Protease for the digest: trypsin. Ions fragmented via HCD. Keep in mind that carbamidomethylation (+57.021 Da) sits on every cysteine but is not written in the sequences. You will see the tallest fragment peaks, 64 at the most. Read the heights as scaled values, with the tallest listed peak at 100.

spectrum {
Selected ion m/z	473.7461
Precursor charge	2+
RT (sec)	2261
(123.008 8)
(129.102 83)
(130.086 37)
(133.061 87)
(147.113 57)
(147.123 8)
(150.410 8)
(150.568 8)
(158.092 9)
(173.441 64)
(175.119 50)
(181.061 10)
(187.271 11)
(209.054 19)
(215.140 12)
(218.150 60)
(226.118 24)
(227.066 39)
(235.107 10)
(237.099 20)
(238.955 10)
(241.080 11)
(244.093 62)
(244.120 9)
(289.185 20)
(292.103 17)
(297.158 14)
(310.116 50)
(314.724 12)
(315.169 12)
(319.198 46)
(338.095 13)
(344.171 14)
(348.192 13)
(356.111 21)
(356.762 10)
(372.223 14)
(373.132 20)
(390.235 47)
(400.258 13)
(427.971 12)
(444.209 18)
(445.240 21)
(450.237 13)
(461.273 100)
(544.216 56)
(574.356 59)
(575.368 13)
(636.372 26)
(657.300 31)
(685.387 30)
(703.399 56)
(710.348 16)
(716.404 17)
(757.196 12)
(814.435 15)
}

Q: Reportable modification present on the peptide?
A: No modifications to list.

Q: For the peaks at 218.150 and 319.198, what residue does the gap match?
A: Measured gap 101.048 versus residue mass 101.048: a match to threonine (T).

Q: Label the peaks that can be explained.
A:
  147.113 y1 +K
  218.150 y2 +A
  319.198 y3 +T
  390.235 y4 +A
  461.273 y5 +A
  574.356 y6 +I
  703.399 y7 +E
  244.093 b2 +DQ
  373.132 b3 +E
  129.102 y1-H2O
  130.086 y1-NH3
  372.223 y4-H2O
  685.387 y7-H2O
  814.435 y8-NH3
  227.066 b2-NH3
  356.111 b3-NH3
  315.169 internal AATA

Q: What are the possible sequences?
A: DQEIAATAK
Conf.: confident, 99%

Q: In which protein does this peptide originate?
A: TBC1 domain family member 31 (Tbc1d31, Q6NXY1), residues 807 to 815.